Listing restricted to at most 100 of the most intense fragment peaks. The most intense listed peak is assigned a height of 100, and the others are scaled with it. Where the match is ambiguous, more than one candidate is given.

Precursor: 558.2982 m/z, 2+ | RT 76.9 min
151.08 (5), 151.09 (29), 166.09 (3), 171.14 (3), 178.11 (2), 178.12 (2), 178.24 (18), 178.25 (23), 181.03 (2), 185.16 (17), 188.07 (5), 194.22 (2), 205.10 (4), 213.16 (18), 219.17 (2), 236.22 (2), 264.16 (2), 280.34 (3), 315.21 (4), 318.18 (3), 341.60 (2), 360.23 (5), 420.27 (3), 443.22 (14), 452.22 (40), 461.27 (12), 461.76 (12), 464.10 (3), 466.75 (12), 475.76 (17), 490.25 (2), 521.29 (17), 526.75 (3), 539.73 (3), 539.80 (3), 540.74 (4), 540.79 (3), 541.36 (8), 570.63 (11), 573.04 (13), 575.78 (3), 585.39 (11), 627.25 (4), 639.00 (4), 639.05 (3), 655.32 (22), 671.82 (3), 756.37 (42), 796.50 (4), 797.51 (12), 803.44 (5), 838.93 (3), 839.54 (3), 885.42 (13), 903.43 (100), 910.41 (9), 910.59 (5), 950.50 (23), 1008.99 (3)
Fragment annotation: 166.09: y1 | 655.32: y5 | 756.37: y6 | 903.43: y7 | 452.22: y7++ | 213.16: b2 | 360.23: b3 | 461.27: b4 | 803.44: b7 | 950.50: b8 | 475.76: b8++ | 885.42: y7-H2O | 443.22: y7-H2O++ | 466.75: b8-H2O++ | 185.16: a2
Top hit: VLFTGREFF [very high, 99%]
PTMs: none; Chemical formula: C55H78N12O13; Calculated monoisotopic mass: 1114.5811 Da; Measured neutral mass: 1114.582 Da; Order taken from the database: V1-L2, G5-E7

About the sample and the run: Sampled organism(s): Homo sapiens. Sample conditions: material: CD34-enriched hematopoietic progenitor cells from mobilized blood; clinical group: benign (no hematological malignancy); extract: HLA class I peptides (W6/32 immunoaffinity); method: nano-LC-MS/MS, Orbitrap Fusion Lumos, CID, positive. No enzymatic digestion preceded the measurement of these peptides. For these spectra the fragmentation method was CID.